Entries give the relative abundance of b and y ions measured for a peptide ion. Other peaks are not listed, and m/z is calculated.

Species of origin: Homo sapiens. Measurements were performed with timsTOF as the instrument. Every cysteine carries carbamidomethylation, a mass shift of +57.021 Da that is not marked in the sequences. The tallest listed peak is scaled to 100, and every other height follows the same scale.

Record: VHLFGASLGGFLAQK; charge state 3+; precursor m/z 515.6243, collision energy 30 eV
237.135 39 b2+
275.171 26 y2+
346.208 61 y3+
350.219 41 b3+
459.293 22 y4+
497.287 22 b4+
554.309 35 b5+
606.361 20 y5+
625.346 23 b6+
663.382 25 y6+
712.378 14 b7+
720.404 100 y7+
723.399 23 y14++
833.488 17 y8+
882.483 21 b9+
920.520 14 y9+
939.505 27 b10+

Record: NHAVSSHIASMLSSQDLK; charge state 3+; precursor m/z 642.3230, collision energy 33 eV
252.109 69 b2+
323.146 33 b3+
367.172 55 b7++
422.215 45 b4+
423.714 100 b8++
459.233 49 b9++
502.749 29 b10++
503.282 44 y4+
504.755 28 y9++
509.247 38 b5+
568.269 44 b11++
590.314 36 y5+
596.279 40 b6+
624.811 57 b12++
665.345 28 y12++
677.346 25 y6+
733.338 30 b7+
790.430 39 y7+
833.386 10 b16++
837.430 29 y16++
921.471 27 y8+
1008.503 25 y9+
1079.540 32 y10+
1135.531 28 b11+
1192.624 21 y11+

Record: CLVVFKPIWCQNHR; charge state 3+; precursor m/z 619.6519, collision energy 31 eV
274.122 66 b2+
373.190 52 b3+
555.767 100 y8++
619.327 77 b5+
619.814 84 y9++
693.348 81 y10++
742.883 74 y11++
747.422 41 b6+
792.417 65 y12++
1110.526 36 y8+

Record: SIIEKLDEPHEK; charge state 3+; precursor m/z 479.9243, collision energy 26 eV
276.155 36 y2+
413.214 45 y3+
443.250 82 b4+
498.261 47 y8++
510.267 22 y4+
562.783 40 y9++
581.809 61 b10++
619.325 100 y10++
639.310 18 y5+
754.337 35 y6+
867.421 53 y7+
928.499 21 b8+
995.516 26 y8+
1124.558 37 y9+

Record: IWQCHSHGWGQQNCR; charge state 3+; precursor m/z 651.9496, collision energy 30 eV
300.171 34 b2+
428.229 23 b3+
449.193 49 y3+
475.208 64 b7++
503.220 30 y8++
503.719 50 b8++
571.749 58 y9++
577.251 59 y4+
596.759 41 b9++
615.265 36 y10++
625.270 40 b10++
683.795 100 y11++
689.299 29 b11++
705.310 35 y5+
725.319 20 b5+
753.328 46 b12++
762.331 90 y6+
763.810 61 y12++
812.351 39 b6+
827.839 55 y13++
920.879 62 y14++
948.410 17 y7+
949.410 30 b7+
1005.432 30 y8+
1006.431 29 b8+
1142.491 19 y9+
1229.523 18 y10+
1366.582 15 y11+

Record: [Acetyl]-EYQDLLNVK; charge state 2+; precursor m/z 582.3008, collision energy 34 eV
246.181 28 y2+
335.124 10 b2+
360.224 28 y3+
463.182 12 b3+
473.308 63 y4+
578.209 31 b4+
586.392 42 y5+
691.293 14 b5+
701.419 100 y6+
829.478 75 y7+
992.541 20 y8+

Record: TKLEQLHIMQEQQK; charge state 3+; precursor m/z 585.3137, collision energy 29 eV
343.234 20 b3+
403.230 22 y3+
425.743 41 b7++
472.277 41 b4+
482.285 92 b8++
521.261 50 y8++
532.273 47 y4+
547.805 29 b9++
577.803 48 y9++
611.834 76 b10++
641.832 49 y10++
660.331 24 y5+
676.356 38 b11++
706.354 100 y11++
713.419 36 b6+
740.385 51 b12++
762.896 56 y12++
791.372 36 y6+
804.414 53 b13++
826.943 66 y13++
850.478 71 b7+
904.456 37 y7+
963.562 31 b8+
1041.515 36 y8+
1094.603 21 b9+
1222.661 13 b10+
1282.657 27 y10+

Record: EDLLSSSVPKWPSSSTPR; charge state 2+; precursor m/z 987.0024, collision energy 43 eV
471.245 94 b4+
732.341 38 b7+
831.409 83 b8+
1142.595 60 y10+
1241.664 100 y11+
1242.636 96 b11+

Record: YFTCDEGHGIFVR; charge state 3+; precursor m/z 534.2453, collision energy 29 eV
274.187 26 y2+
311.139 34 b2+
364.714 31 y6++
393.224 32 y7++
412.187 16 b3+
421.256 33 y3+
457.746 61 y8++
515.259 23 y9++
534.198 12 b9++
534.340 15 y4+
591.361 84 y5+
595.275 71 y10++
645.798 100 y11++
713.808 17 b12++
719.333 39 y12++
728.420 20 y6+
785.442 20 y7+
914.484 17 y8+
1029.511 22 y9+
1189.542 18 y10+

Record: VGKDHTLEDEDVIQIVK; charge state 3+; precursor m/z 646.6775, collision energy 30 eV
246.181 48 y2+
400.219 30 b4+
472.277 38 y8++
487.324 43 y4+
498.243 59 b9++
537.278 42 b5+
562.765 100 b10++
600.408 41 y5+
620.278 60 b11++
638.326 41 b6+
669.812 89 b12++
699.476 32 y6+
790.384 14 b14++
814.503 52 y7+
880.452 16 b8+
891.468 49 y15++
919.978 46 y16++
943.546 40 y8+
995.479 20 b9+
1058.573 27 y9+
1124.522 53 b10+
1187.615 27 y10+
1239.549 24 b11+
1300.699 30 y11+

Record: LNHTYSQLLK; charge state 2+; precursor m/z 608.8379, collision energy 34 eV
260.197 52 y2+
365.193 47 b3+
373.281 47 y3+
466.241 26 b4+
501.340 31 y4+
588.372 56 y5+
629.304 41 b5+
716.336 50 b6+
751.435 100 y6+
844.395 67 b7+
852.483 69 y7+
957.479 41 b8+
989.541 30 y8+
1070.563 21 b9+

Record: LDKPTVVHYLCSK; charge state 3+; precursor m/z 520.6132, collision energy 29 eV
229.118 32 b2+
234.145 22 y2+
357.213 34 b3+
394.175 32 y3+
404.195 45 y6++
445.758 43 b8++
453.729 28 y7++
503.263 49 y8++
507.260 54 y4+
527.290 51 b9++
553.787 75 y9++
602.313 100 y10++
654.382 53 b6+
666.361 32 y11++
670.323 32 y5+
723.874 47 y12++
753.451 43 b7+
807.382 51 y6+
890.509 39 b8+
906.450 29 y7+
1005.519 18 y8+
1053.573 22 b9+
1106.566 15 y9+
1203.619 34 y10+